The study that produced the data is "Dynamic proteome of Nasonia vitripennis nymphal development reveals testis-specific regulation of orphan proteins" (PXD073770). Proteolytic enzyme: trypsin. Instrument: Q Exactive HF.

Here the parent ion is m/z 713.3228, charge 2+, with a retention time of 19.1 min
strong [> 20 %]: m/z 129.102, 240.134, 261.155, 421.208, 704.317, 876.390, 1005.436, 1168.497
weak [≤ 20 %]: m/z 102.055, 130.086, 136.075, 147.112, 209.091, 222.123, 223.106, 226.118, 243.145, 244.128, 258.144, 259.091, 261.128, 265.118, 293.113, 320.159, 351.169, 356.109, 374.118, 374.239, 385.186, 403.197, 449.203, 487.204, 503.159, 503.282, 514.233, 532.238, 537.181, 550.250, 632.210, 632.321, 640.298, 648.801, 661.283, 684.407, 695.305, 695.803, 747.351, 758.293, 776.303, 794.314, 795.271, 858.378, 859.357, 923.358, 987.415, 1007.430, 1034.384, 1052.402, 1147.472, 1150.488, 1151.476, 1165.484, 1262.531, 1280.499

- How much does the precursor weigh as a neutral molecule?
  (m/z − 1.00728) × 2 = 1424.631 Da.

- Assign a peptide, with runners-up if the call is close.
  #1 EKYEEDEELNK, 99%

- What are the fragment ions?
    102.055 a1+
  129.102 y1-H2O+
  130.086 y1-NH3+
  136.075 imm. Y
  147.112 y1+
  240.134 b2-H2O+
  243.145 y2-H2O+
  244.128 y2-NH3+
  258.144 b2+
  259.091 internal-EE
  261.155 y2+
  265.118 internal-YE-CO
  293.113 internal-YE
  356.109 internal-EED-H2O
  374.118 internal-EED
  374.239 y3+
  403.197 b3-H2O+
  421.208 b3+
  487.204 internal-DEEL
  503.159 internal-EEDE
  503.282 y4+
  532.238 b4-H2O+
  537.181 internal-YEED
  550.250 b4+
  632.321 y5+
  648.801 y10++
  661.283 b5-H2O+
  704.317 p-H2O++
  747.351 y6+
  776.303 b6-H2O+
  794.314 b6+
  858.378 y7-H2O+
  859.357 y7-NH3+
  876.390 y7+
  923.358 b7+
  987.415 y8-H2O+
  1005.436 y8+
  1034.384 b8-H2O+
  1052.402 b8+
  1147.472 b9-H2O+
  1150.488 y9-H2O+
  1151.476 y9-NH3+
  1165.484 b9+
  1168.497 y9+

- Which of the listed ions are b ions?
  b2, b3, b4, b6, b7, b8 and b9.